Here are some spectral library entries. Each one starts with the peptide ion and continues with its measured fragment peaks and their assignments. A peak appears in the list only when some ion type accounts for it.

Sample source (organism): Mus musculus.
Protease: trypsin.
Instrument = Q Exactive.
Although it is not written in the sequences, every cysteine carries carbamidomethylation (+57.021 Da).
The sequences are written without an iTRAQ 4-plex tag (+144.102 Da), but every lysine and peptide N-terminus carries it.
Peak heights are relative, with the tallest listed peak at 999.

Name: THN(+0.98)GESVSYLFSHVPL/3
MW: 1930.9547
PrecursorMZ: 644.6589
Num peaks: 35
110.071 825 H immonium
120.081 432 F immonium
136.076 762 Y immonium
145.108 161 cleaved tag
197.103 116 internal SH-CO
209.140 145 internal HV-CO
223.108 269 internal SY-CO
225.098 233 internal SH
229.155 999 y2
237.134 147 internal HV
246.156 131 b1
251.102 119 internal SY
278.136 140 b4^2+
324.166 292 internal SHV
342.657 361 b5^2+
354.156 198 internal FSH-H2O
372.166 592 internal FSH
377.168 698 b6-H2O^2+
383.216 272 b2
386.173 567 b6^2+
426.702 176 b7-H2O^2+
470.218 714 b8-H2O^2+
471.235 341 internal FSHV
479.223 248 b8^2+
485.251 178 internal LFSH
498.243 521 b3
551.750 225 b9-H2O^2+
684.307 272 b5
753.329 576 b6-H2O
771.338 137 b6
870.406 101 b7
939.430 398 b8-H2O
957.440 114 b8
1102.492 120 b9-H2O
1120.500 116 b9
ID confidence: 99%